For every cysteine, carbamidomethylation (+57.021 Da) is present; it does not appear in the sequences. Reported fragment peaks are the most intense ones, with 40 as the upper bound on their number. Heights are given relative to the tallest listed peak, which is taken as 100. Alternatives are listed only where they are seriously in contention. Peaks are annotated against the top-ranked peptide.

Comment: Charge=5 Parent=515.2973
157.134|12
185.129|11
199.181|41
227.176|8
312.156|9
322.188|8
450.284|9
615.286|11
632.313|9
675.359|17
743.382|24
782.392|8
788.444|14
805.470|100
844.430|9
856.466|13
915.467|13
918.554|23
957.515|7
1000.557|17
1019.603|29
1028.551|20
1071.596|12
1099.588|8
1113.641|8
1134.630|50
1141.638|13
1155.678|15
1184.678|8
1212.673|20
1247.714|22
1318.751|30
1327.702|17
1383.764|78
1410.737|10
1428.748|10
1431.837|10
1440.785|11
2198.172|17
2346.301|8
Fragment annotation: 322.19 [y(2) +RF], 450.28 [y(3) +K], 805.47 [y(6) +INQ], 918.55 [y(7) +I], 1019.60 [y(8) +T], 1134.63 [y(9) +D], 1247.71 [y(10) +I], 1318.75 [y(11) +A], 1431.84 [y(12) +I], 2346.30 [y(21)], 227.18 [b(2) +II], 1141.64 [b(11)], 675.36 [y(5)-NH3], 788.44 [y(6)-NH3], 199.18 [a(2)], 1113.64 [a(11)], 157.13 [internal AI-CO], 185.13 [internal AI]
Sequence: IIGDRQTGKTAIAIDTIINQKRF
How sure: highly likely, 90%
Monoisotopic mass: 2571.4497 Da; Error: +0.2 ppm; Cleavages seen: 10 of 22; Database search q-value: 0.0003; Source protein: ATP synthase subunit alpha, mitochondrial (atp-1, Q9XXK1); Protein positions: 195-217; Protein's organism: Caenorhabditis elegans; Precursor neutral mass: 2571.450 Da; Order not fixed by the main ion series: G3-A11, I18-Q20, R22-F23

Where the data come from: Sample origin: Caenorhabditis elegans. Proteins were subjected to digestion with chymotrypsin.